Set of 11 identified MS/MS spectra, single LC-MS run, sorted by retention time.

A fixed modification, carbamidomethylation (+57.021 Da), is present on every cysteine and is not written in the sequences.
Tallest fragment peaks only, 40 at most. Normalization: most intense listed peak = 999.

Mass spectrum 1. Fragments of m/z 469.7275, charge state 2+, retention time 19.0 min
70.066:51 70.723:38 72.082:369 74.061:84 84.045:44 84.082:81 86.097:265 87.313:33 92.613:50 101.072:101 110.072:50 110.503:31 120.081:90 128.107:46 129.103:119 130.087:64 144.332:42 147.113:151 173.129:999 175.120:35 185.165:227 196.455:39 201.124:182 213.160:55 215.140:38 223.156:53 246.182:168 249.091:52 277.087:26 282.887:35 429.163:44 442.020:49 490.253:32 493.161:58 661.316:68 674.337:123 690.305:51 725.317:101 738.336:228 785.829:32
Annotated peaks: 147.113 y1 | 246.182 y2 | 490.253 y4 | 738.336 y6 | 201.124 b2 | 129.103 y1-H2O | 130.087 y1-NH3 | 674.337 y6-CH4SO | 74.061 a1 | 173.129 a2 | 249.091 internal TM(+15.99) | 277.087 internal M(+15.99)E | 493.161 internal TM(+15.99)ED | 72.082 V immonium | 84.045 E-H2O immonium | 84.082 K-NH3 immonium
Candidates, best first:
* TVTM(+15.99)EDVK (prob. 99%)
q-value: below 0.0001
Species: Sparus aurata

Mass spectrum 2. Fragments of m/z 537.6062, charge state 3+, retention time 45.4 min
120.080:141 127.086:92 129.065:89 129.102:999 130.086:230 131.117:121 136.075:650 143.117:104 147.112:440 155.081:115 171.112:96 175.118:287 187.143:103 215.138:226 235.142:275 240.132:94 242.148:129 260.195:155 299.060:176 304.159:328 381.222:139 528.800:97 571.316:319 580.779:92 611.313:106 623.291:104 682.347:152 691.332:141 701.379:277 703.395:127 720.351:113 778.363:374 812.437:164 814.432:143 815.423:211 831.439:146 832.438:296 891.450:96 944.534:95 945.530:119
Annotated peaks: 175.118 y1 | 304.159 y2 | 691.332 y6 | 778.363 y7 | 891.450 y8 | 720.351 b6 | 240.132 b2-H2O | 815.423 b7-H2O | 136.075 Y immonium
Candidates, best first:
* KEIADYLSSGKDER (prob. 90%)
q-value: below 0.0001
Species: Sparus aurata

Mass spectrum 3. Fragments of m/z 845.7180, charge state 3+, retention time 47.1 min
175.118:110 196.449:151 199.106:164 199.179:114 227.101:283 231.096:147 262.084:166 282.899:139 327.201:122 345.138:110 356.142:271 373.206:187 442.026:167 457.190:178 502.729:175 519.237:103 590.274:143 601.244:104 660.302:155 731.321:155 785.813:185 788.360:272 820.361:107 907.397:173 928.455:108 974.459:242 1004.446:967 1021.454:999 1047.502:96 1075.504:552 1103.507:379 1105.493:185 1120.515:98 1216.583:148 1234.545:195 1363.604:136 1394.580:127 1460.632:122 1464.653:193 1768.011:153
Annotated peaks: 519.237 y4 | 590.274 y5 | 820.361 y7 | 907.397 y8 | 1004.446 y9 | 502.729 y9 2+ | 1105.493 y10 | 1234.545 y11 | 1460.632 y13 | 1075.504 b9 | 928.455 b8-H2O | 356.142 internal EPE | 457.190 internal TEPE | 601.244 internal PSTEAD
Candidates, best first:
* KLQSCDLTEPEETPSTEADEQK (prob. 90%)
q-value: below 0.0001
Species: Sparus aurata
Likely interfering peptide: LVNM(+15.99)LESVQDNQQR, 2+, precursor 845.41. Ions: 175.118 y1 | 327.201 b3 | 660.302 y5 | 788.360 y6 | 974.459 y8 | 1103.507 y9 | 1216.583 y10

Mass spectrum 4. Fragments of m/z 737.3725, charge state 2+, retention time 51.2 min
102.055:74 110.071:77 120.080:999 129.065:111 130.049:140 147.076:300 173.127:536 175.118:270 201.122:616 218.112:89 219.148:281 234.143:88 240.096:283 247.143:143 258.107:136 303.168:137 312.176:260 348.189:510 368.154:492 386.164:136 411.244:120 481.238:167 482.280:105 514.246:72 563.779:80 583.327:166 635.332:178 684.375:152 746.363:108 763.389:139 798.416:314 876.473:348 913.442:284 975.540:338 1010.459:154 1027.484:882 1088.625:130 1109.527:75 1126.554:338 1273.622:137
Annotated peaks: 175.118 y1 | 312.176 y2 | 411.244 y3 | 482.280 y4 | 583.327 y5 | 684.375 y6 | 798.416 y7 | 913.442 y8 | 1027.484 y9 | 514.246 y9 2+ | 1126.554 y10 | 563.779 y10 2+ | 1273.622 y11 | 201.122 b2 | 348.189 b3 | 1010.459 y9-NH3 | 1109.527 y10-NH3 | 173.127 a2 | 219.148 internal FV-CO | 247.143 internal FV | 110.071 H immonium | 120.080 F immonium
Candidates, best first:
* SLFVNDNTTAVHR (prob. 99%)
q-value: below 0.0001
Species: Sparus aurata

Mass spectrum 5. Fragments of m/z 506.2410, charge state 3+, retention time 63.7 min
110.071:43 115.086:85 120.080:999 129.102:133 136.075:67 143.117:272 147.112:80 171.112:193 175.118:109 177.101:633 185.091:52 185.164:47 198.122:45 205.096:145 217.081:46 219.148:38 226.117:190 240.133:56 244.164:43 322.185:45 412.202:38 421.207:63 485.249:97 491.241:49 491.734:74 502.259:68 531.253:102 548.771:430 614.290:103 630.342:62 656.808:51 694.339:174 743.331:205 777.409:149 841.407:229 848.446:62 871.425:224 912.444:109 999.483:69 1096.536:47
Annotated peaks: 175.118 y1 | 322.185 y2 | 485.249 y3 | 614.290 y4 | 743.331 y5 | 871.425 y6 | 999.483 y7 | 1096.536 y8 | 548.771 y8 2+ | 656.808 y10 2+ | 205.096 b2 | 491.241 y7-H2O 2+ | 491.734 y7-NH3 2+ | 177.101 a2 | 198.122 internal PQ-CO | 217.081 internal TD | 226.117 internal PQ | 120.080 F immonium | 136.075 Y immonium
Candidates, best first:
* GFTDPQKEEYFR (prob. 99%)
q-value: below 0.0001

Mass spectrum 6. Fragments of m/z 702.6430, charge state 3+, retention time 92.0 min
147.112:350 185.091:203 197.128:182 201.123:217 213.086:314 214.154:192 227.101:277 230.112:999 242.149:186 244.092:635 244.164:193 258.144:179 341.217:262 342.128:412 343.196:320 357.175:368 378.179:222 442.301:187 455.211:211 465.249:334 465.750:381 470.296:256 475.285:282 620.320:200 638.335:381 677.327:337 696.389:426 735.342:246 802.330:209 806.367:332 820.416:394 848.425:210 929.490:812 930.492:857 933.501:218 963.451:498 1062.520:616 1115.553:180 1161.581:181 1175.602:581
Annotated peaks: 147.112 y1 | 378.179 y3 | 677.327 y6 | 806.367 y7 | 185.091 b2 | 201.123 y2-NH3
Candidates, best first:
* SPDEASIDQDELEAEVCAK (prob. 90%)
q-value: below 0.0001
Species: Sparus aurata
Likely interfering peptide: TQIVDIDIATCR, 2+, precursor 702.86. Ions: 230.112 b2 | 343.196 b3 | 620.320 y5 | 735.342 y6 | 848.425 y7 | 963.451 y8 | 1062.520 y9 | 1175.602 y10

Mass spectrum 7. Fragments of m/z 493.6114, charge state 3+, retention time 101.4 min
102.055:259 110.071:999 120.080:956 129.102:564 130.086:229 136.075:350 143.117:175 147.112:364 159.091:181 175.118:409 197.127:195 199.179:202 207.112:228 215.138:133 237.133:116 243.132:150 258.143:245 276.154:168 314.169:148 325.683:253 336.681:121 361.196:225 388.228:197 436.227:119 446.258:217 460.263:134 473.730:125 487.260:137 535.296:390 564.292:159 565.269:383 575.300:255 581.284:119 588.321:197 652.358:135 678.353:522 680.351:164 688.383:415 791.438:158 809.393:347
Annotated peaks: 147.112 y1 | 276.154 y2 | 446.258 y4 | 575.300 y5 | 688.383 y6 | 436.227 b4 | 565.269 b5 | 678.353 b6 | 791.438 b7 | 129.102 y1-H2O | 130.086 y1-NH3 | 258.143 y2-H2O | 143.117 a2 | 314.169 internal LEA | 102.055 E immonium | 110.071 H immonium
Candidates, best first:
* IGHQELILEAVEK (prob. 99%)
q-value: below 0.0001
Species: Sparus aurata

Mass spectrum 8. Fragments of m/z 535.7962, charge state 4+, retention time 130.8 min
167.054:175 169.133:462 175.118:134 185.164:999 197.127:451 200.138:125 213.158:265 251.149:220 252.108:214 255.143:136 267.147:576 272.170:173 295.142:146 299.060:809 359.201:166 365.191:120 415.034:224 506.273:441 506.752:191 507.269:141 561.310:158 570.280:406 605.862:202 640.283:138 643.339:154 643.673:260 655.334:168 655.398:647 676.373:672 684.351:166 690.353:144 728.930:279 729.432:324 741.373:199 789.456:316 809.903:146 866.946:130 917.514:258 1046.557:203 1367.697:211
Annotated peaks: 175.118 y1 | 272.170 y2 | 359.201 y3 | 506.273 y4 | 676.373 y6 | 789.456 y7 | 917.514 y8 | 1046.557 y9 | 1367.697 y12 | 684.351 y12 2+ | 741.373 y13 2+ | 809.903 y14 2+ | 643.339 y17 3+ | 213.158 b2 | 255.143 y2-NH3 | 185.164 a2 | 169.133 internal PV-CO | 197.127 internal PV | 251.149 internal LH | 252.108 internal HN | 365.191 internal LHN | 561.310 internal PVLHN | 643.673 y17 3+ isotope
Candidates, best first:
* VLPVLHNPSHEQIGIFSPR (prob. 99%)
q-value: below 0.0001
Species: Sparus aurata

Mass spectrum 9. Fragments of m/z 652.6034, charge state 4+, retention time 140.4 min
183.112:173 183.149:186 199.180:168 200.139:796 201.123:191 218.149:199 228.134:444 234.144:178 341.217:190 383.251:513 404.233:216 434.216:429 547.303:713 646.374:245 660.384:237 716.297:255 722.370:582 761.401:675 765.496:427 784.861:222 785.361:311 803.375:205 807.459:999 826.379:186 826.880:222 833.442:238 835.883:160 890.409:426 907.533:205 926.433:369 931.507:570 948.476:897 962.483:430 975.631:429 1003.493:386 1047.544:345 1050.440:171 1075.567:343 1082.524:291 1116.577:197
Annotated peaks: 803.375 y7 | 890.409 y8 | 1003.493 y9 | 1116.577 y10 | 907.533 b9 | 785.361 y7-H2O
Candidates, best first:
* VAAGERLPLLQDDIILSGHSFEAR (prob. 90%)
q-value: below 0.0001
Species: Sparus aurata

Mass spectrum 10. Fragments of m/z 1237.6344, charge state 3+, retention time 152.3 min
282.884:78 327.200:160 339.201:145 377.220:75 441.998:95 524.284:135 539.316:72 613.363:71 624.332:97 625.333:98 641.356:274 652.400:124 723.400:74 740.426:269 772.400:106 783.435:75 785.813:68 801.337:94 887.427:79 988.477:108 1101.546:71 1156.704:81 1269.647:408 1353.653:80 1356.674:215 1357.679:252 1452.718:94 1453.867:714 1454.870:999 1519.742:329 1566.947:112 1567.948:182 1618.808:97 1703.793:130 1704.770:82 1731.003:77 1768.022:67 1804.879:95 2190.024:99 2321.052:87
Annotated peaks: 377.220 y3 | 524.284 y4 | 625.333 y5 | 772.400 y6 | 887.427 y7 | 988.477 y8 | 1101.546 y9 | 1269.647 y11 | 1356.674 y12 | 1519.742 y13 | 1618.808 y14 | 327.200 b3 | 641.356 b7 | 740.426 b8 | 624.332 b7-NH3 | 723.400 b8-NH3 | 613.363 a7 | 339.201 internal PQI | 539.316 internal PQISL | 652.400 internal PQISLI | 1357.679 y12 isotope
Candidates, best first:
* NVLASGVVPQISLIMGPCAGGAVYSPALTDFTFMVK (prob. 90%)
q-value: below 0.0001
Species: Sparus aurata

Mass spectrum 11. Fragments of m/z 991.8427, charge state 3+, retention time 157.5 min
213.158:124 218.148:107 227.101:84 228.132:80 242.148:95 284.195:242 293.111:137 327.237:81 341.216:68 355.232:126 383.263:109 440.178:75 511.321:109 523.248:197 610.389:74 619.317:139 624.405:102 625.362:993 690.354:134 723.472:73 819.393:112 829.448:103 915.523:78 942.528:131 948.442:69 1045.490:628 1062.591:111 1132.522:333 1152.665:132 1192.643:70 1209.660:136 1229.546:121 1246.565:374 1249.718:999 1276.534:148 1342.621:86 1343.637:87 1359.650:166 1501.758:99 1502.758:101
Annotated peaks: 218.148 y2 | 619.317 y5 | 690.354 y6 | 819.393 y7 | 948.442 y8 | 1045.490 y9 | 523.248 y9 2+ | 1132.522 y10 | 1246.565 y11 | 1359.650 y12 | 284.195 b3 | 355.232 b4 | 915.523 b9 | 1062.591 b10 | 1209.660 b11 | 1501.758 b13 | 1229.546 y11-NH3 | 1342.621 y12-NH3 | 327.237 a4 | 227.101 internal PE | 228.132 internal LN | 242.148 internal QL | 293.111 internal YE | 341.216 internal ILN | 440.178 internal FYE | 1502.758 b13 isotope
Candidates, best first:
* LGLALNFSVFFYEILNSPEEACQLAK (prob. 99%)
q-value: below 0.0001
Species: Sparus aurata
Likely interfering peptide: IVAVIGAVVDVQFDEGLPPILNALEVAGR, 3+, precursor 992.23. Ions: 213.158 b2 | 383.263 b4 | 624.405 b7 | 723.472 b8 | 829.448 y8 | 942.528 y9 | 1152.665 y11 | 1249.718 y12

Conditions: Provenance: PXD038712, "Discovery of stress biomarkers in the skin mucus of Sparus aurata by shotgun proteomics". Species: Sparus aurata. The proteins were cleaved with trypsin. Instrument for these spectra: Q Exactive.